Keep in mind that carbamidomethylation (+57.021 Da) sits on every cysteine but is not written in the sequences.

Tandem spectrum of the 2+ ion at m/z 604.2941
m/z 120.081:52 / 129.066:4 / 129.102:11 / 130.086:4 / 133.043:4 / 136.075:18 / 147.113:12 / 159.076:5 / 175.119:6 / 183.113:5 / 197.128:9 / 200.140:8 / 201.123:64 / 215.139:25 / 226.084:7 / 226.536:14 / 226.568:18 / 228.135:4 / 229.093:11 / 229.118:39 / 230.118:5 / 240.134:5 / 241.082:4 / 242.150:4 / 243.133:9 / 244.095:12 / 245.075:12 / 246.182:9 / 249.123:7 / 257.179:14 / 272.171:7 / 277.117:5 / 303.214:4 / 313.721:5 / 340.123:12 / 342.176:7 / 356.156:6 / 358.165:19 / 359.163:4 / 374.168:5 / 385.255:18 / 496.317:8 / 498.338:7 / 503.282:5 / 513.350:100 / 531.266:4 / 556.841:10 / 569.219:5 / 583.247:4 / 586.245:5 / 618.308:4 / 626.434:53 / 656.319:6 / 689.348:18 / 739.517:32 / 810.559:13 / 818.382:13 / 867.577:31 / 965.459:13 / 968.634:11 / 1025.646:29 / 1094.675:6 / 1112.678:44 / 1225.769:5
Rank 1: ELFEADNEIK
Certainty: 0.99
Mods: none; Cleavages seen: 6 of 9; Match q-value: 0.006; Protein match: UDP-glucose 4-epimerase (Ferpe_0104, H9U9S3); Residues: 242-251
Peak labels: 120.081 -> immonium F | 129.102 -> y1-H2O | 130.086 -> y1-NH3 | 147.113 -> y1 | 215.139 -> a2 | 243.133 -> b2 | 503.282 -> y4 | 618.308 -> y5 | 689.348 -> y6 | 818.382 -> y7 | 965.459 -> y8
Further peaks fit a co-eluting peptide: VEENNLSGTGAILPIRK [z=3] - 229.118 -> b2 | 303.214 -> y2 | 513.350 -> y4 | 586.245 -> b5 | 626.434 -> y5 | 739.517 -> y6 | 810.559 -> y7 | 867.577 -> y8 | 1025.646 -> y10 | 1112.678 -> y11

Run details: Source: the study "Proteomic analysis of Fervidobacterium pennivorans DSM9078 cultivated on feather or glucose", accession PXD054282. This sample is of Fervidobacterium pennivorans DSM 9078 origin. Sample details: strain: DSM 9078; genome: CP003260. The proteins underwent trypsin digestion. Instrument of acquisition: Orbitrap Exploris 480.